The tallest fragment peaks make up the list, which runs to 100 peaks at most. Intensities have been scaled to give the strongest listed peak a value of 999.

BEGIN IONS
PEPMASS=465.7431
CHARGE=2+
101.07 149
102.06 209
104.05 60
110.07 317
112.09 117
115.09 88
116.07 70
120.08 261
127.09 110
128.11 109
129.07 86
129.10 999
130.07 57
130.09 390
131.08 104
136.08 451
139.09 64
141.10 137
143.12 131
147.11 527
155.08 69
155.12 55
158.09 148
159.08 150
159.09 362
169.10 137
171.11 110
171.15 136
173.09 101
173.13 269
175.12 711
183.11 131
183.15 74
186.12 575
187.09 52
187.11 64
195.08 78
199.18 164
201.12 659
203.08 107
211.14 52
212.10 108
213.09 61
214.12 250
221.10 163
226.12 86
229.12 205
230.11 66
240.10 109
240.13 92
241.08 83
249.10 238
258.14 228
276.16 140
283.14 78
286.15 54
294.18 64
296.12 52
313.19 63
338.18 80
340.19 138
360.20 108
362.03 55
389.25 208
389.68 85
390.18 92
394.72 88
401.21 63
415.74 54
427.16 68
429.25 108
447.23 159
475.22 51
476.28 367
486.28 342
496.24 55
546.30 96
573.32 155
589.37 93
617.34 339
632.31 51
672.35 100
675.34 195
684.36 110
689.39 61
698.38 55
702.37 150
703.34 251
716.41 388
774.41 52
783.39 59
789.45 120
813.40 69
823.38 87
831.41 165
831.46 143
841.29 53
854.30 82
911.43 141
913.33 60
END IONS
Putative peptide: VEESPLEK
ID confidence: 99%
Elemental formula: C40H67N9O16
Calculated monoisotopic mass: 929.4706 Da
Precursor error: +1.1 ppm
Matched intensity: 25%
Cleavages seen: 5 of 7
Protein: MAP7 domain-containing protein 3 (MAP7D3, Q8IWC1)
Location: 287-294
Precursor neutral mass: 929.472 Da
Labelled peaks:
y1: 147.11
y2: 276.16
y5: 573.32
y6: 702.37
y7: 831.41
b2: 229.12
y1-H2O: 129.10
y1-NH3: 130.09
y2-H2O: 258.14
y6-H2O: 684.36
y7-H2O: 813.40
a2: 201.12
imm(E): 102.06

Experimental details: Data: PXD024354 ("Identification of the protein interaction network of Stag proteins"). Sample from Homo sapiens. The study maps chromatin-bound STAG1 (SA1) interaction partners in HCT116 cells with and without acute auxin-induced RAD21 (cohesin) degradation. SA1 immunoprecipitations from untreated, auxin-treated, control siRNA and SA1 siRNA cells, plus IgG mock pulldowns, were compared by label-free quantification in three biological replicates. The peptides result from digestion with trypsin. Mass spectrometer used: Q Exactive. Fragment m/z values are singly charged equivalents where a charge could be assigned, and as recorded otherwise.